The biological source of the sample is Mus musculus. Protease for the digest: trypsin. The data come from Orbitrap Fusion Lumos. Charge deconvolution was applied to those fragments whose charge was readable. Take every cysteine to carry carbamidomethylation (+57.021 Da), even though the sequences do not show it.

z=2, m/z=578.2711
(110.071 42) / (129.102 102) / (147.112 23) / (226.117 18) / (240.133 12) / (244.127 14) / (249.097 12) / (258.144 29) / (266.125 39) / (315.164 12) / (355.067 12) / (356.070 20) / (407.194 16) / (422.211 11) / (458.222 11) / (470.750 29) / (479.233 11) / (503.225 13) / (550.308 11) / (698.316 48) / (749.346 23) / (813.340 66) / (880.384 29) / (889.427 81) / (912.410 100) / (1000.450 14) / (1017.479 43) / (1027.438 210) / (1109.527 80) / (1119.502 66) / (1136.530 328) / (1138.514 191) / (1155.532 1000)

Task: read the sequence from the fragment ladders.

Taking the precursor at m/z 578.2711 with its charge of 2+, we get a neutral mass of 1154.528 Da.

The y ladder begins at 19.018 (water plus a proton) and is read from the C-terminus:
y1 147.112: +128.094 = K
y3 407.194: +260.082 = a gap consistent with E + M
y ion 698.316: +291.122 = a gap consistent with Q + Y
y ion 813.340: +115.024 = D
y ion 912.410: +99.070 = V
y ion 1027.438: +115.028 = D
Gap between the last y ion and the whole peptide (MH+): 128.10 = K

In the b series, reading runs from the N-terminus and begins at a proton (1.007):
b2 244.127: +243.120 = a gap consistent with D + K, or G + W, or R + S
b4 458.222: +214.095 = a gap consistent with D + V
b ion 749.346: +291.124 = a gap consistent with Q + Y
b ion 880.384: +131.038 = M
From the final b ion to the whole peptide (MH+ minus water): 257.14 = a gap consistent with E + K, or R + T

Between the cleavages of b 880.384 and y 147.112, by the precursor mass: 129.05 = a gap consistent with E

Result: KDVD[gap 291.124]M[gap 129.05]K, incomplete where a mass is shown.

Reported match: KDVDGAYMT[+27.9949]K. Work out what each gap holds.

291.124: GAY, 291.122 by calculation
129.05: T[+27.9949], 129.043 by calculation
Calculated mass 1154.528 Da; observed 1154.528 Da.

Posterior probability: 90%
Interpreted peaks: 129.102 is y1-H2O | 147.112 is y1 | 226.117 is b2-H2O | 244.127 is b2 | 258.144 is y2-H2O | 407.194 is y3 | 458.222 is b4 | 698.316 is y6 | 749.346 is b7 | 813.340 is y7 | 880.384 is b8 | 912.410 is y8 | 1027.438 is y9 | 1155.532 is prec